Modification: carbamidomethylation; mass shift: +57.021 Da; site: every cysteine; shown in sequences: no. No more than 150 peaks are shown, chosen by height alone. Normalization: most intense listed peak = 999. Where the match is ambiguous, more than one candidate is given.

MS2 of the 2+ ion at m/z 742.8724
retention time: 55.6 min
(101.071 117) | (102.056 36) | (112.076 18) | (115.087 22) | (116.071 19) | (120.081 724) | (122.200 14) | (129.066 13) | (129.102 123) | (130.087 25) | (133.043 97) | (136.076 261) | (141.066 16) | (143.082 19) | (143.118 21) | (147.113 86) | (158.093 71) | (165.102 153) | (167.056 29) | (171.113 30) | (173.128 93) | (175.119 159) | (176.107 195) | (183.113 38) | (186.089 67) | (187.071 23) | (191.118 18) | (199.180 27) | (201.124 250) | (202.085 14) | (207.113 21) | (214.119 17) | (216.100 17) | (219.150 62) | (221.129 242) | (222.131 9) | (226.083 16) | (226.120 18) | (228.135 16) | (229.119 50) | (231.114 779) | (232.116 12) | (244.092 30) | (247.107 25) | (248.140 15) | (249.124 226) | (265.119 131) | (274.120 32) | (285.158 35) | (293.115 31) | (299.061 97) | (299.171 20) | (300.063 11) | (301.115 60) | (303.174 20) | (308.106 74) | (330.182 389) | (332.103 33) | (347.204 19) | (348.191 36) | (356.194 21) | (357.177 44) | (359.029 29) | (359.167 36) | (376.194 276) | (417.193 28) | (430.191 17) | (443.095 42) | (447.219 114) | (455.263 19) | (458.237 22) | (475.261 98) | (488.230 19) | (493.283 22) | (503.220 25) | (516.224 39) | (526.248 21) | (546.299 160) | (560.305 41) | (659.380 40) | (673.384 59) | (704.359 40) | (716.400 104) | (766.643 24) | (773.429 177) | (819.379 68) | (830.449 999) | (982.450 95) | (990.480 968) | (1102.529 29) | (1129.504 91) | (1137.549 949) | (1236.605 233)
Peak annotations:
- 175.119: y1
- 376.194: y4
- 475.261: y5
- 546.299: y6
- 659.380: y7
- 716.400: y8
- 773.429: y9
- 830.449: y10
- 990.480: y11
- 1137.549: y12
- 1236.605: y13
- 249.124: b2
- 348.191: b3
- 158.093: y1-17
- 359.167: y4-17
- 458.237: y5-17
- 231.114: b2-18
- 330.182: b3-18
- 221.129: a2
- 143.118: GL-28 internal
- 171.113: GL internal
- 173.128: TV-28 internal
- 183.113: TV-18 internal
- 201.124: TV internal
- 214.119: VGG internal
- 228.135: GGL internal
- 285.158: GGGL internal
- 299.171: GGLA internal
- 308.106: FC internal
- 332.103: CGGG internal
- 120.081: imm. F
- 133.043: imm. C(cam)
- 222.131: a2 iso1
- 232.116: b2-18 iso1
Proposed peptide: FTVFCGGGLAVGGSR
Probability correct: 0.99
Runners-up: none found
Modifications: only the fixed ones
Formula: C65H101N19O19S
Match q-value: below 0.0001
Measured neutral mass: 1483.730 Da
Order taken from the database: F1-T2, G12-S14
Further peaks fit a co-eluting peptide: DIQFYDEVETAR (2+, m/z 743.35): b2 229.119, y3 347.204, b3 357.177, y6 704.359, y8 982.450

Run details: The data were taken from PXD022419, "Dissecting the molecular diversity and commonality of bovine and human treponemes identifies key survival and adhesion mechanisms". Sample conditions: material: cell pellet. Digestion was done with trypsin. The instrument in this experiment was Q Exactive.